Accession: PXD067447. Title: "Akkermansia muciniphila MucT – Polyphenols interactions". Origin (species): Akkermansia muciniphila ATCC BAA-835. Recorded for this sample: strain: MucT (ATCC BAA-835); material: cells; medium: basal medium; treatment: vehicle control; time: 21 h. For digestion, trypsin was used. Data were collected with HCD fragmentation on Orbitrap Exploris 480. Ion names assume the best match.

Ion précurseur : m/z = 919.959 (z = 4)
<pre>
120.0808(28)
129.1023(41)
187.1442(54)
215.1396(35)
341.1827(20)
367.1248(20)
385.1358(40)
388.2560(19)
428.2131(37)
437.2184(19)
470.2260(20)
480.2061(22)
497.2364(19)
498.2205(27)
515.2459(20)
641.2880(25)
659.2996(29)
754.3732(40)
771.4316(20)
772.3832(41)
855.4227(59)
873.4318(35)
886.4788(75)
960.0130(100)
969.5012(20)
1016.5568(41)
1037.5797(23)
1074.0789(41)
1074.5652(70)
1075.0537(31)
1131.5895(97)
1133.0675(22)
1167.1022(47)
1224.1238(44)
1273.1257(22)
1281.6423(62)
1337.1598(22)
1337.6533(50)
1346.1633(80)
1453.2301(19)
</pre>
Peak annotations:
- 120.0808: immonium F
- 129.1023: y1-H2O
- 187.1442: int. TI-CO
- 215.1396: int. TI
- 385.1358: b4-NH3
- 388.2560: y4
- 497.2364: b5-H2O
- 498.2205: b5-NH3
- 515.2459: b5
- 641.2880: b7-H2O
- 659.2996: b7
- 754.3732: b8-H2O
- 771.4316: y14++
- 772.3832: b8
- 855.4227: b9-H2O
- 873.4318: b9
- 886.4788: y16++
- 960.0130: y17++
- 969.5012: b10-NH3
- 1016.5568: y18++
- 1074.0789: y19++
- 1131.5895: y20++
- 1167.1022: y21++
- 1224.1238: y22++
- 1273.1257: y23-NH3++
- 1281.6423: y23++
- 1337.1598: y24-H2O++
- 1337.6533: y24-NH3++
- 1346.1633: y24++
- 1453.2301: y26++
Candidate: QGDTISGITIEDNADDLFTEQADRIAAWNKALGK (confidence 0.90)
Modified residues: none; Monoisotopic mass: 3675.8016 Da; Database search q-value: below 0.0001; Protein: Peptidyl-prolyl cis-trans isomerase (Amuc_1026, B2UQW7); Position in protein: 134-167; Protein's organism: Akkermansia muciniphila; Measured neutral mass: 3675.807 Da